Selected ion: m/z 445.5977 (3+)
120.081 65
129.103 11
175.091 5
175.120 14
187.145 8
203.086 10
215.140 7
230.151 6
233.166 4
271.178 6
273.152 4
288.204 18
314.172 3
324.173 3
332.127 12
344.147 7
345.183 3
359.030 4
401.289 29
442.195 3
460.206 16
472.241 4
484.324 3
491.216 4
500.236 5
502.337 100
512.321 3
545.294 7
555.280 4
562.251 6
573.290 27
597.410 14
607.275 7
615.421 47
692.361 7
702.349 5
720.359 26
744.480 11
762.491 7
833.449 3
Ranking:
#1 TKDDIFLTLIR, 99%
Modified residues: none; Elemental formula: C61H103N15O18; Calculated mass: 1333.7606 Da; Explained intensity: 85%; Measured neutral mass: 1333.771 Da
Ion assignments: 502.34: y(4)+; 120.08: imm F; 615.42: y(5)+; 401.29: y(3)+; 573.29: b(5)+; 720.36: b(6)+; 288.20: y(2)+; 460.21: b(4)+; 597.41: y(5)-H2O+; 175.12: y(1)+; 744.48: y(6)-H2O+; 187.15: int(LT-CO); 344.15: int(DDI); 762.49: y(6)+; 545.29: a(5)+; 692.36: a(6)+; 215.14: int(LT); 271.18: y(2)-NH3+; 230.15: b(2)+; 702.35: b(6)-H2O+; 491.22: int(DDIF); 555.28: b(5)-H2O+; 472.24: int(KDDI); 833.45: b(7)+; 484.32: y(4)-H2O+; 442.20: b(4)-H2O+

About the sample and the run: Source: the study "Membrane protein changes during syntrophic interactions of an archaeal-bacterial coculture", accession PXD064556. Organisms in this study: Nitratidesulfovibrio vulgaris str. Hildenborough and Methanococcus maripaludis S2. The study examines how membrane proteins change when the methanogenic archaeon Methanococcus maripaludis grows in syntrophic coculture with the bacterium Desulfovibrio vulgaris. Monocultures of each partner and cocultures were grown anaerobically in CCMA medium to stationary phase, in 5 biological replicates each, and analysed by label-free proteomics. Recorded for this sample: material: whole cells; medium: CCMA medium, anaerobic, 37 °C; time: stationary phase. Protease used: trypsin. Spectra from Orbitrap Exploris 480, fragmentation method HCD.